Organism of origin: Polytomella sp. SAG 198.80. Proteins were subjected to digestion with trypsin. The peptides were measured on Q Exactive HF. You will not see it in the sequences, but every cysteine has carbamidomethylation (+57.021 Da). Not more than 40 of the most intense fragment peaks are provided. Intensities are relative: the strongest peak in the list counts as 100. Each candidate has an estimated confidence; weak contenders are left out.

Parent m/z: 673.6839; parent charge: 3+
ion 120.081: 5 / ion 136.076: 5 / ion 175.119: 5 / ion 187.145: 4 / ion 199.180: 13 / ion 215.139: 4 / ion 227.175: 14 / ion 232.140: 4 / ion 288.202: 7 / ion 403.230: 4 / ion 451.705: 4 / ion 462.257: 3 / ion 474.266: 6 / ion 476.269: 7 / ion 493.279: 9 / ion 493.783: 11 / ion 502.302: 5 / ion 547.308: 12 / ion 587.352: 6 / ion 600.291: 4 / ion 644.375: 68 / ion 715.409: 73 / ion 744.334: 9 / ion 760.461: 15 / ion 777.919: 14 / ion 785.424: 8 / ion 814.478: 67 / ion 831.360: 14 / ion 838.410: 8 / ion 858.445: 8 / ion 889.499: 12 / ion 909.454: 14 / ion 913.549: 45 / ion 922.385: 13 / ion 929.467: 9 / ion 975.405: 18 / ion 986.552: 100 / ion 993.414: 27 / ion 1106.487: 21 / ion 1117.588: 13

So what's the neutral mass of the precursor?
Computed: 2018.030 Da. Method: (m/z − 1.00728) × 3.

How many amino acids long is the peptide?
It has 20 residues.

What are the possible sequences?
TLACGTGTCALVVAGILEGR
Estimated confidence: high
Lower-ranked matches: -

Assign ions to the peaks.
175.119: y1, 232.140: y2, 474.266: y4, 587.352: y5, 644.375: y6, 715.409: y7, 814.478: y8, 913.549: y9, 215.139: b2, 922.385: b9, 993.414: b10, 1106.487: b11, 744.334: b8-H2O, 975.405: b10-H2O, 187.145: a2, 199.180: internal IL-CO, 227.175: internal IL